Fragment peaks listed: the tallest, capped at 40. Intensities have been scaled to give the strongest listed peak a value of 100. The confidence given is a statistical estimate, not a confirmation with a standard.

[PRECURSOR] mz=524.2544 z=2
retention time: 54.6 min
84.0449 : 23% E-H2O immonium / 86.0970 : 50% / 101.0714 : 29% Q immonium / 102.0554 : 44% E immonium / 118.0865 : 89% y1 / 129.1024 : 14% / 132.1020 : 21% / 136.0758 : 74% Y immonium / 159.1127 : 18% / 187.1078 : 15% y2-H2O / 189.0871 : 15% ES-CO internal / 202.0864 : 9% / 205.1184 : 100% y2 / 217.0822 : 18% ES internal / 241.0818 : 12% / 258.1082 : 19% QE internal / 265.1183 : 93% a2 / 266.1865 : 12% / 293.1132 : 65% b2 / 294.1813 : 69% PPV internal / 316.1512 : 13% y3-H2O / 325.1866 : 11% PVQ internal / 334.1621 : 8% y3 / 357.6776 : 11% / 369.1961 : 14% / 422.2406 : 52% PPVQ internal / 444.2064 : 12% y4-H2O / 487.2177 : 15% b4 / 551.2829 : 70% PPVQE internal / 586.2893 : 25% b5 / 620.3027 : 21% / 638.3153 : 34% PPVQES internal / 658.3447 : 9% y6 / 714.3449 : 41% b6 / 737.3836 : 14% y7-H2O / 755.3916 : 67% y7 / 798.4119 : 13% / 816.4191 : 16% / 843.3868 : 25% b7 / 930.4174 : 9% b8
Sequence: YEPPVQESV (prob. 0.99)
Modifications: none
Molecular formula: C47H70N10O17
Calculated mass: 1046.4920 Da
Precursor mass error: +2.1 ppm
Intensity explained: 83%
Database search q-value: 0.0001
Organism: Homo sapiens
Observed mass: 1046.494 Da
Residues the ladder does not order: Y1-E2

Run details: Sample species: Homo sapiens. The study asks how the aminopeptidase ERAP2 shapes the peptide repertoire presented by HLA-B*40:02, an MHC class I allele linked to ankylosing spondylitis. HLA-B*40:02-bound peptides from wild-type and CRISPR ERAP2-knockout C1R-B*40:02 transfectant cells were compared by label-free quantitative LC-MS/MS, with three independent preparations per cell line. Recorded for this sample: strain: HMy2.C1R transfected with HLA-B*40:02; material: B lymphoblastoid cells; extract: HLA class I-bound peptides (W6/32 immunoaffinity, acid elution). Take into account that no protease digestion was applied to these peptides. Instrument used: Q Exactive. Fragmentation used: HCD.